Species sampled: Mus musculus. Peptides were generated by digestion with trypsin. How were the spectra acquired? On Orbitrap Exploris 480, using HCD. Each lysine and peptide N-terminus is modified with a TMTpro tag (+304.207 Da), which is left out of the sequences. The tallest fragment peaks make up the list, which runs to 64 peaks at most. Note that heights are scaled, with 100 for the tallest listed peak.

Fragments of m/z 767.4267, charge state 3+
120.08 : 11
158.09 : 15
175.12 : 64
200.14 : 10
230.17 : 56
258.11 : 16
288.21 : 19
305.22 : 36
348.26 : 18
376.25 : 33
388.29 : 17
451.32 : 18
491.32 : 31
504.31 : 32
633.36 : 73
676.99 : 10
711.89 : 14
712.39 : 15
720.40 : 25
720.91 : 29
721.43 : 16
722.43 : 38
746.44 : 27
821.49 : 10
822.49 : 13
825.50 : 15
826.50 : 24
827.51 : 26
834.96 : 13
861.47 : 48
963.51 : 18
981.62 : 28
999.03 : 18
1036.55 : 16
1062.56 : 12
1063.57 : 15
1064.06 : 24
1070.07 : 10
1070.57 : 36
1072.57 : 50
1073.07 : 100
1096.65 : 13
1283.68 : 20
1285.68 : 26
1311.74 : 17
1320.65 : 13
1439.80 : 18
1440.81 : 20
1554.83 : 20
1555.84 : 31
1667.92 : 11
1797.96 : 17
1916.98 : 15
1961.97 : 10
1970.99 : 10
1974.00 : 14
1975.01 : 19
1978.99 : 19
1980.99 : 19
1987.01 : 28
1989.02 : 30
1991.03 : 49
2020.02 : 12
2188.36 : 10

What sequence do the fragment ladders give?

Precursor at m/z 767.4267 and 3+, hence neutral mass 2299.258 Da.

The y series is read from the C-terminus and starts from water plus a proton (19.018):
y1 175.12: +156.10 = R
y2 288.21: +113.09 = L/I
y? 981.62: +693.41 = a stretch that the mass alone does not identify
y? 1096.65: +115.03 = D
y? 1311.74: +215.09 = perhaps N + T, or Q + S (order unknown)
y? 1439.80: +128.06 = Q
y? 1554.83: +115.03 = D
y? 1667.92: +113.09 = L/I
Subtract the last y ion from the whole peptide (MH+): 632.35 = a stretch that the mass alone does not identify

The b-ion series, read from the N-terminus, with a start of 1.007 (one proton):
b1 376.25: +375.24 = A with the terminal +304.21
b2 504.31: +128.06 = Q
b3 633.36: +129.05 = E
b4 746.44: +113.08 = L/I
b5 861.47: +115.03 = D

Putting the steps together: AQELDQ[gap 215.09]D[gap 693.41]LR. This is not a full sequence. Mass does not tell L from I, so L stands for either.

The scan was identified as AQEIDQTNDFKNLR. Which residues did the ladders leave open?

215.09 Da is TN, whose residues add up to 215.091.
693.41 Da is FK[TMTpro]N, whose residues add up to 693.413.
The peptide's calculated mass is 2299.242 Da.

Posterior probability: 0.99
Annotation:
ion	m/z
y1	175.12
y2	288.21
y5	981.62
y5++	491.32
y6	1096.65
y8	1311.74
y9	1439.80
y9++	720.40
y10	1554.83
y11	1667.92
b1	376.25
b2	504.31
b3	633.36
b4	746.44
b5	861.47
y1-NH3	158.09
y9-NH3++	711.89
b7-H2O	1072.57
a1	348.26
imm. F	120.08
tag ion	305.22
y9-NH3++ iso1	712.39
y9++ iso1	720.91
y9 iso1	1440.81
y10 iso1	1555.84